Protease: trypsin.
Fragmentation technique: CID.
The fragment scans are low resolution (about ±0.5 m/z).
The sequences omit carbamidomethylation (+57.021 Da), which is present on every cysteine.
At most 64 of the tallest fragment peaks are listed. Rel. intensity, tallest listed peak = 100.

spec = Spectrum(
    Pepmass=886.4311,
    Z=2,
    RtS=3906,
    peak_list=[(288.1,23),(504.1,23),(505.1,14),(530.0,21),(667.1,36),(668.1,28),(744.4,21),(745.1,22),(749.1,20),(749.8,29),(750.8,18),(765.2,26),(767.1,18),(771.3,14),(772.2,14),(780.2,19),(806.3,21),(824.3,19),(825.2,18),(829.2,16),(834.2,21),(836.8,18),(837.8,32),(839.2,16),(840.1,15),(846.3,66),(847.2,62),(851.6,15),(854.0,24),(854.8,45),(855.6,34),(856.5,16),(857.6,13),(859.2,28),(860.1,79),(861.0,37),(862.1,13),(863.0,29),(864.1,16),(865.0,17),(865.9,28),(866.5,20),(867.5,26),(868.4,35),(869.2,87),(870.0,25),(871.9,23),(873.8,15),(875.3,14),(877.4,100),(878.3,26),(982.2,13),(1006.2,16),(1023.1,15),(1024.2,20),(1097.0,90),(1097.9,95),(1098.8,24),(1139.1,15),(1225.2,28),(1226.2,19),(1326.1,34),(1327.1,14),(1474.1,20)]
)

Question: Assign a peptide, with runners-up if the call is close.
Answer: QGLFTSDQDLYTDLR, 0.99

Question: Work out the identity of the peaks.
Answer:
mz,ion
288.1,y2
504.1,y4
530.0,b5-NH3
667.1,y5
749.1,b7
780.2,y6
859.2,b8-H2O
877.4,parent-H2O++
1023.1,y8
1225.2,y10
1226.2,y10 isotope
1326.1,y11
1327.1,y11 isotope

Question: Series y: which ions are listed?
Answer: y2, y4, y5, y6, y8, y10 and y11.

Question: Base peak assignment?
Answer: The peak at m/z 877.4 is parent-H2O++: the whole peptide after loss of water.

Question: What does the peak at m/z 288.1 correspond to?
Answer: m/z 288.1 is assigned as y2, that is, the last 2 residues (LR), charge 1+.

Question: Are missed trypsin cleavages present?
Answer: None present.